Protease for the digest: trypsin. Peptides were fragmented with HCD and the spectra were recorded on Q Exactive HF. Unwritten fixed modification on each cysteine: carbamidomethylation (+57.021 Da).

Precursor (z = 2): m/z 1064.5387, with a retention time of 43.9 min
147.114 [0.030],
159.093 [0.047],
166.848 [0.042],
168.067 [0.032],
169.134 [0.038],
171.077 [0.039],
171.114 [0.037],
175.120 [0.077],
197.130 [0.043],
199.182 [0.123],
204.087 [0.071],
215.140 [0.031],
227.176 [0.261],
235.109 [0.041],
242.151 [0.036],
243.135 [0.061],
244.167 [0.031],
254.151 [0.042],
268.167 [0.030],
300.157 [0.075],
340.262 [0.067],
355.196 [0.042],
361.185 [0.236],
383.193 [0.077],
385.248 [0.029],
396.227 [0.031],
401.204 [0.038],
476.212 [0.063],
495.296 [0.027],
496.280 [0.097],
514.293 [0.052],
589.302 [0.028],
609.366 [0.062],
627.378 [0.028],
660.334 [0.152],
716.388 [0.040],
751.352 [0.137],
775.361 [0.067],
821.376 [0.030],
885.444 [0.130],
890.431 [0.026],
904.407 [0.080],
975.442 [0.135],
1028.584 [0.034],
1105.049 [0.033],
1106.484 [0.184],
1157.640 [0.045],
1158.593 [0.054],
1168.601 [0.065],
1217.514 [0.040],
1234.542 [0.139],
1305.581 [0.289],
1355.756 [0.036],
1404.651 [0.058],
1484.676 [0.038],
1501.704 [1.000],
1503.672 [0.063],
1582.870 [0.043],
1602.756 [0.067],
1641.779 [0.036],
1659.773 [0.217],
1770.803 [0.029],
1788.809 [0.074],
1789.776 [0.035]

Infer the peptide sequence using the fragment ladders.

Precursor m/z 1064.5387, charge 2+, neutral mass 2127.063 Da.

y series, read from the C-terminus, starting from water plus a proton (19.018):
y1 175.120: +156.102 = R
y ion 361.185: +186.065 = a mass that would fit W, or A + D, or E + G
y ion 476.212: +115.027 = D
y ion 589.302: +113.090 = L/I
y ion 660.334: +71.032 = A
y ion 775.361: +115.027 = D
y ion 904.407: +129.046 = E
y ion 975.442: +71.035 = A
y ion 1106.484: +131.042 = M
y ion 1234.542: +128.058 = Q
y ion 1305.581: +71.039 = A
y ion 1404.651: +99.070 = V
y ion 1501.704: +97.053 = P
y ion 1602.756: +101.052 = T
y ion 1659.773: +57.017 = G
y ion 1788.809: +129.036 = a gap consistent with E
Beyond the last y ion, up to the whole peptide (MH+): 339.26 = an unassigned stretch

b series, read from the N-terminus, beginning at a proton (1.007):
b2 227.176: +226.169 = a gap consistent with L/I + L/I
b3 340.262: +113.086 = L/I
b ion 627.378: +287.116 = a mass that would fit T + W

Combined: [gap 226.169]L[gap 129.036]GTPVAQMAEDALD[gap 186.065]R. These steps give only the mass of each gap. Read L as L or I.

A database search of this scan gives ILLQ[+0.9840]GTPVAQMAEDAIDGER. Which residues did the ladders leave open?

226.169: IL, 226.168 by calculation
129.036: Q[+0.9840], 129.043 by calculation
186.065: GE, 186.064 by calculation
Its calculated mass is 2127.052 Da, and the precursor gives 2127.063.

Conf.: 0.99
Explained peaks: y14 (1501.704), y12 (1305.581), b2 (227.176), y3 (361.185), y16 (1659.773), y10 (1106.484), y6 (660.334), y11 (1234.542), y14²⁺ (751.352), y9 (975.442), a2 (199.182), y8 (904.407), y1 (175.120), int. LQ[+0.9840]G (300.157), y17 (1788.809), y15 (1602.756), b3 (340.262), y7 (775.361), y4 (476.212), b6-H2O (609.366), int. LQ[+0.9840] (243.135), y13 (1404.651), int. PV (197.130), y11-NH3 (1217.514), int. LQ[+0.9840]GT (401.204), y14-NH3 (1484.676), int. PV-CO (169.134), int. VA (171.114), int. LQ[+0.9840]-CO (215.140), int. PVAQ (396.227), int. PVA (268.167), y17-H2O (1770.803), b6 (627.378), y5 (589.302)